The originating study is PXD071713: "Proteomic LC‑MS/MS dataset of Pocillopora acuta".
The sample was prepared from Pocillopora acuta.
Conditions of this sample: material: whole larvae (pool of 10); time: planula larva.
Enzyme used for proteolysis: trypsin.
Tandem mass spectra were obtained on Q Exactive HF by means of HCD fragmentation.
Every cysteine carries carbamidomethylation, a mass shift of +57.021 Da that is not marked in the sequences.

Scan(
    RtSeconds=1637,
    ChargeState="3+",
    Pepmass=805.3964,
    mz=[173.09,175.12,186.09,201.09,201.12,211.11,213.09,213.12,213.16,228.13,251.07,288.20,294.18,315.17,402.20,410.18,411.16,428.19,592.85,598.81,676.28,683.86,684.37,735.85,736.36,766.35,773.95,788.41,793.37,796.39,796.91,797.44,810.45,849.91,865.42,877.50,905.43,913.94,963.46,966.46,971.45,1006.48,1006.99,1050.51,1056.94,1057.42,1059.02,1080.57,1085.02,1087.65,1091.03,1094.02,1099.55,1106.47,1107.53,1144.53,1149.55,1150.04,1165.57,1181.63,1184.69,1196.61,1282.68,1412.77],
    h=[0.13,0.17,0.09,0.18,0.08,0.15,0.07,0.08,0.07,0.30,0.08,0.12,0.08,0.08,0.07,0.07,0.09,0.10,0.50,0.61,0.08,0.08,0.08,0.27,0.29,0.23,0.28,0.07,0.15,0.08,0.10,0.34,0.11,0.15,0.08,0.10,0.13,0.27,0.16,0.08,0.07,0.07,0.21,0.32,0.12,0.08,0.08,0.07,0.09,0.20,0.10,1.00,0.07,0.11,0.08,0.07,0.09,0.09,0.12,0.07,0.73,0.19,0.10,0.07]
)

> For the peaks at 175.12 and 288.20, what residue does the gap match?
A gap of 113.08 fits leucine or isoleucine (L/I), residue mass 113.08.

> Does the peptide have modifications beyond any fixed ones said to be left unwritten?
Nope.

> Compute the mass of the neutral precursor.
2413.167 Da, the result of (m/z minus 1.00728) times 3.

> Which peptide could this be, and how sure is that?
VQSSSVQLDSNEEFYRQEIR
Confidence in the match: 90%
Next best: none in contention

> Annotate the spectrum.
m/z 175.12: y1+
m/z 211.11: b2-NH3+
m/z 228.13: b2+
m/z 288.20: y2+
m/z 315.17: b3+
m/z 402.20: b4+
m/z 735.85: y11++
m/z 736.36: y11++ isotope
m/z 793.37: y12++
m/z 849.91: y13++
m/z 905.43: y14-NH3++
m/z 913.94: y14++
m/z 1006.99: y16++
m/z 1050.51: y17++
m/z 1085.02: y18-H2O++
m/z 1094.02: y18++

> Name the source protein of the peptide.
Uncharacterized protein (pdam_00014282, A0A3M6V481, Pocillopora damicornis), residues 441 to 460; number of other genes with the same peptide: 1.

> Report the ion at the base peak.
m/z 1094.02, ion y18++, the last 18 residues (SSSVQLDSNEEFYRQEIR), charge 2+.